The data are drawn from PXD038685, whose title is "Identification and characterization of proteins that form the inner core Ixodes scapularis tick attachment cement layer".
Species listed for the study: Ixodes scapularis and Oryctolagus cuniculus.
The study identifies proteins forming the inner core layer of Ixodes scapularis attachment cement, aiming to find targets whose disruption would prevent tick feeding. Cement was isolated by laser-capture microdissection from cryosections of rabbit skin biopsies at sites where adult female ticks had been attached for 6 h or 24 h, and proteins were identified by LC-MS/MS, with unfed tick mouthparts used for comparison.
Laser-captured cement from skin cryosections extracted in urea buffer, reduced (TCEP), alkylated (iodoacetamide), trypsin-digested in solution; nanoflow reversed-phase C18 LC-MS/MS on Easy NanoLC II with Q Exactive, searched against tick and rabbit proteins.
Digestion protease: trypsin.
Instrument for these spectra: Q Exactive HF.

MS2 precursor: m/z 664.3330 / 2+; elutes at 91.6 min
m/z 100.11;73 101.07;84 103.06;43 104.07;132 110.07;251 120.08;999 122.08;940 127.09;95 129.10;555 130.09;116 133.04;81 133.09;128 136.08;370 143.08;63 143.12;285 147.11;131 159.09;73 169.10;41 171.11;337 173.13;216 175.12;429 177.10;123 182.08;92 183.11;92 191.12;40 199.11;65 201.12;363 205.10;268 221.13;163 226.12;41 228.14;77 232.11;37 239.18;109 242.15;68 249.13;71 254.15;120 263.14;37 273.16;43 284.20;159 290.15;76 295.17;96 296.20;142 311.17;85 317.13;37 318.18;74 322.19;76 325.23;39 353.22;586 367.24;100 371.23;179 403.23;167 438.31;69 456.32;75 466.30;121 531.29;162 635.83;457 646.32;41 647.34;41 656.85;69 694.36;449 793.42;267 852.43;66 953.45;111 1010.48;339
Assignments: 101.07 [immonium Q], 120.08 [immonium F], 133.04 [immonium C(cam)], 136.08 [immonium Y], 175.12 [y1], 177.10 [a2], 205.10 [b2], 228.14 [GLG internal], 290.15 [y2], 317.13 [GC[Carbamidomethyl]V internal], 318.18 [b3], 403.23 [y3], 531.29 [y4], 694.36 [y5], 793.42 [y6], 953.45 [y7], 1010.48 [y8]
Sequence: FGLGC[Carbamidomethyl]VYQLDR
Estimated probability: 0.99
Modified residues: carbamidomethylation on C5
Chemical formula: C59H90N16O17S
Theoretical neutral mass: 1326.6391 Da
Precursor mass error: +9.3 ppm
Share of listed intensity explained: 36%
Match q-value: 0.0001
Species: Ixodes scapularis
Neutral mass: 1326.651 Da
Stretches of unproven order: F1-G2